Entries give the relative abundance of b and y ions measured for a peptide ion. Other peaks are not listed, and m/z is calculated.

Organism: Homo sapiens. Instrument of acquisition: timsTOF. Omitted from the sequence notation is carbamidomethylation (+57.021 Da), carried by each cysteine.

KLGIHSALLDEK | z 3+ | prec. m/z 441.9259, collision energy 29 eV
276.155	61	y(2)
354.214	59	b(7)++
391.182	25	y(3)
504.266	40	y(4)
541.796	48	y(10)++
589.332	49	b(11)++
617.350	11	y(5)
688.388	18	y(6)
707.420	100	b(7)
775.420	47	y(7)
820.504	18	b(8)
912.479	41	y(8)

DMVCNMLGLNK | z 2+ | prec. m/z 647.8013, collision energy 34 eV
346.143	67	b(3)
431.261	31	y(4)
544.345	89	y(5)
675.386	21	y(6)
789.429	100	y(7)
949.459	43	y(8)
1048.528	74	y(9)

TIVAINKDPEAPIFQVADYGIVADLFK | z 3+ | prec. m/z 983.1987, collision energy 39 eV
294.181	8	y(2)
314.207	28	b(3)
385.245	77	b(4)
498.329	19	b(5)
522.292	37	y(4)
593.329	18	y(5)
625.343	22	b(12)++
681.885	31	b(13)++
692.398	43	y(6)
755.419	19	b(14)++
793.417	100	y(14)++
805.482	25	y(7)
819.448	17	b(15)++
855.493	26	b(8)
862.503	55	y(8)
868.983	23	b(16)++
898.485	51	y(16)++
904.501	68	b(17)++
952.546	9	b(9)
962.015	17	b(18)++
1025.567	24	y(9)
1043.546	20	b(19)++
1047.051	41	y(19)++
1081.589	4	b(10)
1104.565	9	y(20)++
1128.599	25	b(21)++
1140.594	22	y(10)
1152.626	17	b(11)
1211.631	19	y(11)
1282.176	19	y(23)++
1317.694	12	y(24)++
1362.763	9	b(13)

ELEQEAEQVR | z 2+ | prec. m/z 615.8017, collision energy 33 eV
243.134	44	b(2)
372.177	77	b(3)
500.235	53	b(4)
531.289	55	y(4)
602.326	100	y(5)
629.278	44	b(5)
731.368	52	y(6)
859.427	33	y(7)
957.416	54	b(8)
988.469	60	y(8)